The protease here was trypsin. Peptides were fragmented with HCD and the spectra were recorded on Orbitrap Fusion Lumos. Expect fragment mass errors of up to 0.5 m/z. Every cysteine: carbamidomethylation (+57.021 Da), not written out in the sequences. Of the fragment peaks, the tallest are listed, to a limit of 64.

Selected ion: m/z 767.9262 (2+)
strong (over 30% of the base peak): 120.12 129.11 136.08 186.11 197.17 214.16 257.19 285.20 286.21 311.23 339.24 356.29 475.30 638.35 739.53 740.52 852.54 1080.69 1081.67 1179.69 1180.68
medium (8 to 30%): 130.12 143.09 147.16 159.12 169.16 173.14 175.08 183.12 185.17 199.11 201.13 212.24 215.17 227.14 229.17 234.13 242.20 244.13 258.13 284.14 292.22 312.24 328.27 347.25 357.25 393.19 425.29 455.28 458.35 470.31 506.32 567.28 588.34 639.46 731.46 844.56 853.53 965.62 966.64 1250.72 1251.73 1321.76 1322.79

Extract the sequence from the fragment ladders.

Precursor record: m/z 767.9262 | charge 2+ | neutral mass 1533.838 Da.

From a start of water plus a proton (19.018), the y ions read from the C-terminal end:
y1 147.16: +128.14 = K/Q
y2 234.13: +86.97 = S
y3 347.25: +113.12 = L/I
y4 475.30: +128.05 = K/Q
y5 638.35: +163.05 = Y
y6 739.53: +101.18 = T
y7 852.54: +113.01 = L/I
y8 965.62: +113.08 = L/I
y9 1080.69: +115.07 = D
y10 1179.69: +99.00 = V
y11 1250.72: +71.03 = A
y12 1321.76: +71.04 = A
The gap from the last y ion to the whole peptide (MH+) is 213.09, which corresponds to a gap consistent with G + R, or N + V

b series from the N-terminal end, starting value H+ (1.007):
b2 214.16: +213.15 = a gap consistent with G + R, or N + V
b3 285.20: +71.04 = A
b4 356.29: +71.09 = A
b5 455.28: +98.99 = V

Putting the steps together: [213.15]AAVDLLTY(K/Q)LS(K/Q). This is not a full sequence. I and L are not distinguished.

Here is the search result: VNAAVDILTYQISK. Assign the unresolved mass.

213.15 Da is VN, whose residues add up to 213.111.
The whole peptide comes to 1533.840 Da, against 1533.838 measured.

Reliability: high, 99%
Identified fragments:
y1-H2O: 129.11
imm. Y: 136.08
y1: 147.16
a2: 186.11
b2-NH3: 197.17
b2: 214.16
y2: 234.13
a3: 257.19
b3: 285.20
a4: 328.27
b4-NH3: 339.24
y3: 347.25
b4: 356.29
b5: 455.28
y4-NH3: 458.35
y4: 475.30
y5: 638.35
y5 M+1: 639.46
y6: 739.53
y7: 852.54
y7 M+1: 853.53
y8: 965.62
y8 M+1: 966.64
y9: 1080.69
y9 M+1: 1081.67
y10: 1179.69
y10 M+1: 1180.68
y11: 1250.72
y11 M+1: 1251.73
y12: 1321.76
y12 M+1: 1322.79